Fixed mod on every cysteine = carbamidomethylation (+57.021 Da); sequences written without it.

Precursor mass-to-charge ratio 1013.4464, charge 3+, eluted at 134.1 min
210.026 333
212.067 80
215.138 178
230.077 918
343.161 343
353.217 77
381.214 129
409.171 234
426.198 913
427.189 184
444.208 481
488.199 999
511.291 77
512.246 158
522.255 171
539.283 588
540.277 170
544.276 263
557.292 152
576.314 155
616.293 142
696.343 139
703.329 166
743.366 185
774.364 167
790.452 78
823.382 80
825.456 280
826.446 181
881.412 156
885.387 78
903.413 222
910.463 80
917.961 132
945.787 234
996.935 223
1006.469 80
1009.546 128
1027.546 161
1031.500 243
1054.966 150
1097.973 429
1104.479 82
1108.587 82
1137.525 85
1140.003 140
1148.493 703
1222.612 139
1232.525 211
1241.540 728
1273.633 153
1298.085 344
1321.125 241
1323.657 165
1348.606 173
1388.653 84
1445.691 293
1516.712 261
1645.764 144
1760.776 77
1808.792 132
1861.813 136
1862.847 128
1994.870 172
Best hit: DNLTLWTSDMTDEAGDEIKEASKPDGAE (0.90)
PTMs: none
Chemical formula: C126H196N32O53S
Theoretical neutral mass: 3037.3346 Da
Precursor error: -5.7 ppm
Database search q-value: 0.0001
Measured neutral mass: 3037.317 Da
Assigned peaks: {"488.199": "y5", "616.293": "y6", "703.329": "y7", "774.364": "y8", "903.413": "y9", "1031.500": "y10", "1273.633": "y12", "1388.653": "y13", "1445.691": "y14", "1516.712": "y15", "1645.764": "y16", "823.382": "y16++", "1760.776": "y17", "1861.813": "y18", "996.935": "y19++", "1097.973": "y21++", "1148.493": "y22++", "1241.540": "y23++", "1298.085": "y24++", "1348.606": "y25++", "230.077": "b2", "343.161": "b3", "444.208": "b4", "557.292": "b5", "743.366": "b6", "885.387": "y9-H2O", "1232.525": "y23-H2O++", "212.067": "b2-H2O", "426.198": "b4-H2O", "427.189": "b4-NH3", "539.283": "b5-H2O", "540.277": "b5-NH3", "215.138": "int(LT)"}

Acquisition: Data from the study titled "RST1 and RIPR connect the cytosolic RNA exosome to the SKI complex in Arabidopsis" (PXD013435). The sample was taken from Arabidopsis thaliana. Flower buds lysed in Tris/NaCl/Triton buffer; anti-GFP (or anti-HA control) magnetic microbead IP on MACS columns; on-bead elution, trypsin digestion; nanoLC-MS/MS on EASY-nLC 1000 with Q Exactive Plus. Digested with trypsin.